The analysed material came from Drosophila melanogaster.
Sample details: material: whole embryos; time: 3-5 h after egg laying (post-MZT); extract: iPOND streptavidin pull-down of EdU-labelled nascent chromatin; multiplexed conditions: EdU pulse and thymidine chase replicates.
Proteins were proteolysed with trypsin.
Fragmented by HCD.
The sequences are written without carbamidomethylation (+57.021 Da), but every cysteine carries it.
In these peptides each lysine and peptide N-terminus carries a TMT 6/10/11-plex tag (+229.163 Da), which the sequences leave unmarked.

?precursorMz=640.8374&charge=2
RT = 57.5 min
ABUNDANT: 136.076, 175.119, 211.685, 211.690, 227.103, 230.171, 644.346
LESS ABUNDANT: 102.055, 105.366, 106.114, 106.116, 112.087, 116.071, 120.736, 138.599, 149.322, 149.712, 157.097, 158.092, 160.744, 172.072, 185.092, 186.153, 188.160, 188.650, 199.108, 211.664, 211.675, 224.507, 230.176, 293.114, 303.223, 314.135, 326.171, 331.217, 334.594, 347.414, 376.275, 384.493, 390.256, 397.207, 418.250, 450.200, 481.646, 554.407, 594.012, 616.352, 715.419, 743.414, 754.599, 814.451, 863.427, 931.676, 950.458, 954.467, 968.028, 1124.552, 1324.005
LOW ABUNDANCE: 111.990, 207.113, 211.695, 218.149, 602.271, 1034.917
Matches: {"TSPEVAYER": 0.99}
Elemental formula: C53[13C]4H90N13[15N]O19; Precursor mass error: -0.7 ppm; Bonds covered: 6 of 8; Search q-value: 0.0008; Protein's organism: Drosophila melanogaster; Precursor neutral mass: 1279.660 Da
Peak annotations: 102.06 imm. E, 112.09 imm. R-NH3, 136.08 imm. Y, 158.09 y1-NH3, 175.12 y1, 230.17 intact tag, 303.22 a1, 314.14 int(SPE), 326.17 int(PEV), 331.22 b1, 390.26 a2, 397.21 int(PEVA), 418.25 b2, 450.20 y3-NH3, 616.35 a4, 644.35 b4, 715.42 a5, 743.41 b5, 814.45 b6, 863.43 y7, 950.46 y8